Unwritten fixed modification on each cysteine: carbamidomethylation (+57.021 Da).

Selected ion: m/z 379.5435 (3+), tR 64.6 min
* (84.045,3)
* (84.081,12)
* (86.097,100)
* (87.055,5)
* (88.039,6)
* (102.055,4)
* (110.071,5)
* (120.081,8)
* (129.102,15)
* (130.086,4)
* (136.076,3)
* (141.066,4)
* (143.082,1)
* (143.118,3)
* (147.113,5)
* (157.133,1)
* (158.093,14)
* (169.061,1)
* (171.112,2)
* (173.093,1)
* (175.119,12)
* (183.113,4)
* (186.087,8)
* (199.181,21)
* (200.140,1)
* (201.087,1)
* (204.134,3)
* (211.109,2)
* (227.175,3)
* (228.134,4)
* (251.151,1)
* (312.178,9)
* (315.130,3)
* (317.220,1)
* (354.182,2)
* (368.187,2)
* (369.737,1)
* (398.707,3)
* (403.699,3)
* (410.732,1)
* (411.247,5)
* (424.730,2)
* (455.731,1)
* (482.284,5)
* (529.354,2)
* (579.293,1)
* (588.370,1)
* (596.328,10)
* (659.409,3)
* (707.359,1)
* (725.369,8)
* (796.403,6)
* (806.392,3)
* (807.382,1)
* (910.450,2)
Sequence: IINAENAVHR
Estimated probability: 99%
Formula: C48H81N17O15
Calculated monoisotopic mass: 1135.6098 Da
Mass error: -1.0 ppm
Bond coverage: 8 of 9
Taxon: Caenorhabditis elegans
Ion assignments: y1 (175.119), y2 (312.178), y3 (411.247), y4 (482.284), y5 (596.328), y6 (725.369), y7 (796.403), y7(2+) (398.707), y8 (910.450), y8(2+) (455.731), b2 (227.175), y1-17 (158.093), y6-18 (707.359), y6-18(2+) (354.182), a2 (199.181), internal AV-28 (143.118), internal AV (171.112), internal AE-28 (173.093), internal NA (186.087), internal IN-28 (200.140), internal AE (201.087), internal IN (228.134), internal NAE (315.130), immonium E-18 (84.045), immonium L/I (86.097), immonium N (87.055), immonium E (102.055), immonium H (110.071)

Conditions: Taxonomy: Caenorhabditis elegans. The sample: material: whole animals, neuronal proteins labelled by TurboID; genotype: pkc-1(nj3) loss of function; pan-neuronal TurboID; time: young adult; extract: streptavidin-enriched proteins, total peptides. The enzyme used for digestion was trypsin. The peptide ions were fragmented by HCD; the mass spectrometer was Q Exactive HF.